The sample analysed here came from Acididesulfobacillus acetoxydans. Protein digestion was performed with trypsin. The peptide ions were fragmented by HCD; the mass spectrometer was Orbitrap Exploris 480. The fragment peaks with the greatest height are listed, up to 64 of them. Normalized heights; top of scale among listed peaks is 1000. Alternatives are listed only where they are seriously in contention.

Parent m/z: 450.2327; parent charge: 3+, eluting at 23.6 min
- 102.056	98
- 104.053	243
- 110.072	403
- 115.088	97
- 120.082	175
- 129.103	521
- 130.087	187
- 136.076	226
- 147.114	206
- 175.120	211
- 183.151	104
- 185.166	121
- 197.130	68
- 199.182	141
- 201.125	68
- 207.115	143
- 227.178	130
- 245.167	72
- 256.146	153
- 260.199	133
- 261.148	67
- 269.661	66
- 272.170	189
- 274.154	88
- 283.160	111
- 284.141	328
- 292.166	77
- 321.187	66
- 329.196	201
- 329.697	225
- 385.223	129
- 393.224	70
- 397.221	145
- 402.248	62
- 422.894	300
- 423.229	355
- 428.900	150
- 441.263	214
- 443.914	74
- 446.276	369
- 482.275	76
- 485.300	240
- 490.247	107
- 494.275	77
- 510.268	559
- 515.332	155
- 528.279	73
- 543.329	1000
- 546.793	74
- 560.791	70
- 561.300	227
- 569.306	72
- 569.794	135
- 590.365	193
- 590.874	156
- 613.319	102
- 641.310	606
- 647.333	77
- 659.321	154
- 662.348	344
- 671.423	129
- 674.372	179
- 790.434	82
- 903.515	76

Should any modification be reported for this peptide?
Yes, record oxidation on M6.

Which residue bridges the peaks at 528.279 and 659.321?
Gap: 131.042 | Match: methionine (M) | Residue mass: 131.040

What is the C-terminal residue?
K = lysine.

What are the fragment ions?
a1+ = 102.06 | M immonium = 104.05 | y1-H2O+ = 129.10 | y1-NH3+ = 130.09 | y1+ = 147.11 | y2+ = 260.20 | y4++ = 272.17 | parent-CH4SO+++ = 428.90 | y3+ = 446.28 | b4-H2O+ = 510.27 | b4+ = 528.28 | y4+ = 543.33 | b5-H2O+ = 641.31 | b5+ = 659.32

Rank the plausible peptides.
ELREMM(ox)PWLK - 98%

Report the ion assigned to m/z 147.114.
m/z 147.114 is assigned as y1+, that is, the last residue (K), charge 1+.

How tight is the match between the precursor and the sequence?
The mass error is +6.2 ppm, as the calculated m/z is 450.2299.

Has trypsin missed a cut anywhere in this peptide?
Yes; the enzyme missed 1, after R3.

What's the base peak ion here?
m/z 543.329 represents y4+, namely the last 4 residues (PWLK), charge 1+.